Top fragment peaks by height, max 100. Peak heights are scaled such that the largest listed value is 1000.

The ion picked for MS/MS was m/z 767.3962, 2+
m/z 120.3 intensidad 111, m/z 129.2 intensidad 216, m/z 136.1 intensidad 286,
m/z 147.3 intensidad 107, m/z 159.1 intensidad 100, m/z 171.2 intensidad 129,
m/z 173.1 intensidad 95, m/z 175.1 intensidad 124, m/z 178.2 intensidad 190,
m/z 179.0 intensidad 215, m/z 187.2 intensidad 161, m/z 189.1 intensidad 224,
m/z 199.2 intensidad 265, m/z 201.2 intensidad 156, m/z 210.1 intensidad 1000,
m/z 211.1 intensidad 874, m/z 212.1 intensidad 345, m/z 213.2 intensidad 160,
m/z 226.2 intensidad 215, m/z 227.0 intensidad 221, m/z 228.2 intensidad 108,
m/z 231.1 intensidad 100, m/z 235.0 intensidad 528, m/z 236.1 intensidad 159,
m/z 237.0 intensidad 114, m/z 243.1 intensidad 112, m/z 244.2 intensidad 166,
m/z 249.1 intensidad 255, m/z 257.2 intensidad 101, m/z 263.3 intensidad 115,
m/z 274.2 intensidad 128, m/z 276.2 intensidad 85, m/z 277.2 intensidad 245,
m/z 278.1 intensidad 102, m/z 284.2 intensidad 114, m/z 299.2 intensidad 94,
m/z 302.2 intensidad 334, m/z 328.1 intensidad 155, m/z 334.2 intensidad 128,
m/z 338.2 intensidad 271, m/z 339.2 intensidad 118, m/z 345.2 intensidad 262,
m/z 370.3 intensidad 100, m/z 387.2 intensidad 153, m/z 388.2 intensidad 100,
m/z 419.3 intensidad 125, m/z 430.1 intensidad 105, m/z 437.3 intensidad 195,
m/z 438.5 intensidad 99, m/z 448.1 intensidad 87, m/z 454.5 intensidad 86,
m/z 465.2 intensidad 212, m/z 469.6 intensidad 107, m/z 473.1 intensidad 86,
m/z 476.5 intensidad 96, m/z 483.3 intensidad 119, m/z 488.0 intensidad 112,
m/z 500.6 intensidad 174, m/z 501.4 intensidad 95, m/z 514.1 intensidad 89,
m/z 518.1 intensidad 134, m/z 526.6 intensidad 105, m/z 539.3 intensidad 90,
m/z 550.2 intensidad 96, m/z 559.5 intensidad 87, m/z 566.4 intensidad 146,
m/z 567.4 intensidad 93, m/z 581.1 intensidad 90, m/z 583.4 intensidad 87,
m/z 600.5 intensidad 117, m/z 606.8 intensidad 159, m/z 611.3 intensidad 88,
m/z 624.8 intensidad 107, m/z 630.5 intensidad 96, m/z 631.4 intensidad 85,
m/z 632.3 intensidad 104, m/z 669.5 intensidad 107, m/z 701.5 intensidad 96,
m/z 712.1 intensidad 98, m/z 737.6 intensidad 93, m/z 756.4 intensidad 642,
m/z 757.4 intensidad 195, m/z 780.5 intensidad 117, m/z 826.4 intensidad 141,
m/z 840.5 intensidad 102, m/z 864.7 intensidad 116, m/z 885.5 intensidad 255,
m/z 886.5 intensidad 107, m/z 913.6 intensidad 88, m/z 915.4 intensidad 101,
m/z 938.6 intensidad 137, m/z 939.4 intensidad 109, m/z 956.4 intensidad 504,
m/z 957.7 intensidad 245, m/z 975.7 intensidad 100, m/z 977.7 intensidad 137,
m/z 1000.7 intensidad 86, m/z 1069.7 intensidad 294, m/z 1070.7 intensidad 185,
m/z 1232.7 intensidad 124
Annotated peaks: 175.1 (y1); 274.2 (y2); 345.2 (y3); 756.4 (y6); 885.5 (y7); 956.4 (y8); 1069.7 (y9); 1232.7 (y10); 189.1 (b2); 302.2 (b3); 465.2 (b4); 257.2 (y2-NH3); 938.6 (y8-H2O); 284.2 (b3-H2O); 437.3 (a4); 136.1 (imm Y); 159.1 (imm W); 757.4 (y6 13C); 886.5 (y7 13C); 1070.7 (y9 13C)
Sequence: MGIYLAEPQWAVR (confidence 99%)
Modified residues: none | Precursor error: -2.0 ppm | Share of listed intensity explained: 27% | Bonds covered: 9 of 12 | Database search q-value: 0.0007 | Protein: Protocadherin Fat 2 (FAT2, Q9NYQ8) | Protein positions: 58-70 | Organism: Homo sapiens

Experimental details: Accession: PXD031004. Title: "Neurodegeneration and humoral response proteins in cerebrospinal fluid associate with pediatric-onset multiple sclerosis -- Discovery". The sample is from Homo sapiens. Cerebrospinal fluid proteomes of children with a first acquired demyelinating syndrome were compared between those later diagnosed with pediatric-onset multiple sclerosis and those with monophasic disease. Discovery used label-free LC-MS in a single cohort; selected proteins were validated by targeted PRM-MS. Experimental condition: material: cerebrospinal fluid; time: first demyelinating attack. The protease used was trypsin. Note that the instrument was Orbitrap Fusion. Expect fragment mass errors of up to 0.5 m/z.